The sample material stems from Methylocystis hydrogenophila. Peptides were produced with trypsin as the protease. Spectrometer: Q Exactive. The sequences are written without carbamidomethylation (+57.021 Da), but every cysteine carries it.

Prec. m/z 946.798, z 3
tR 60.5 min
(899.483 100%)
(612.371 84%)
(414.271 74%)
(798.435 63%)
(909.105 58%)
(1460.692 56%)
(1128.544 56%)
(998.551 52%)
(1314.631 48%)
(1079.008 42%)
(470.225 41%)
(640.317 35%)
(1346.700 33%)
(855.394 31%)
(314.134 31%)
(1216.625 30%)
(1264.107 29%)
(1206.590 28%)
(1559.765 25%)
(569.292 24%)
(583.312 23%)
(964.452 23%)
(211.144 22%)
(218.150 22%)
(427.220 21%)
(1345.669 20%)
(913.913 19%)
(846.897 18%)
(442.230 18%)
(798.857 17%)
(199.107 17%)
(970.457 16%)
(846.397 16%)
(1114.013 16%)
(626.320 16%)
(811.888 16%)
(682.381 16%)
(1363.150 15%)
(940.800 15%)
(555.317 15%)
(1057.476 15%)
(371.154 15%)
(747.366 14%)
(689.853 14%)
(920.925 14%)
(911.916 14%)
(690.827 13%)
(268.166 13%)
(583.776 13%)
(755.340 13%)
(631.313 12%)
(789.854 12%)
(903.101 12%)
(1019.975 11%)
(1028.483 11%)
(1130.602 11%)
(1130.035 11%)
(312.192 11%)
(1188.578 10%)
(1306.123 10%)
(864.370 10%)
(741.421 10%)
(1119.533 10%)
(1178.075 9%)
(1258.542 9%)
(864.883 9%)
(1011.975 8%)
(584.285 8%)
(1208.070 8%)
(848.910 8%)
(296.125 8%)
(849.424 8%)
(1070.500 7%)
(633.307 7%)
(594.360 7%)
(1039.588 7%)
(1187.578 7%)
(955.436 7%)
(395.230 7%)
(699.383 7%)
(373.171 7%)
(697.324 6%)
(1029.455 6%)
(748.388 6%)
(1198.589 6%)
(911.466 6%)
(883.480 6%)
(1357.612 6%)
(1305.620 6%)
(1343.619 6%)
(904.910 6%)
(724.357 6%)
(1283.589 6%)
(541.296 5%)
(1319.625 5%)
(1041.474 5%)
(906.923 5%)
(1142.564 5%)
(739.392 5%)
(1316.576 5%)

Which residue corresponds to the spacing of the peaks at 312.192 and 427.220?
Spacing 115.028 -> aspartate (D), residue mass 115.027.

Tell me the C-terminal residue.
Lysine (K).

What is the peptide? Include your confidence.
* IPTDGVVTQGSSHVDESMVTGEPTPVAK [almost certain, 99%]

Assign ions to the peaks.
y9 (899.483) | y6 (612.371) | y4 (414.271) | y8 (798.435) | y27+++ (909.105) | y14 (1460.692) | y22++ (1128.544) | y10 (998.551) | y26++ (1314.631) | y21++ (1079.008) | int(PTDGV) (470.225) | b13++ (640.317) | b17++ (855.394) | int(PTD) (314.134) | y12 (1216.625) | y25++ (1264.107) | y24++ (1206.590) | y15 (1559.765) | int(PTDGVV) (569.292) | b6 (583.312) | y19++ (964.452) | b2 (211.144) | y2 (218.150) | b4 (427.220) | y13 (1345.669) | b17-NH3++ (846.897) | int(PT) (199.107) | b19++ (970.457) | b17-H2O++ (846.397) | b22++ (1114.013) | b16++ (811.888) | b7 (682.381) | y27++ (1363.150) | prec-H2O+++ (940.800) | a6 (555.317) | int(PTDG) (371.154) | b15++ (747.366) | b14++ (689.853) | b18++ (920.925) | b18-H2O++ (911.916) | int(PVA) (268.166) | b13-H2O++ (631.313) | y20-NH3++ (1019.975) | y20++ (1028.483) | b3 (312.192) | y26-NH3++ (1306.123) | y7 (741.421) | y22-H2O++ (1119.533) | y23++ (1178.075) | b20-H2O++ (1011.975) | y16++ (848.910) | int(PTD-H2O) (296.125) | y21-NH3++ (1070.500) | y6-H2O (594.360) | int(PTPV) (395.230) | int(TDGV) (373.171) | y26-H2O++ (1305.620) | b12 (1142.564)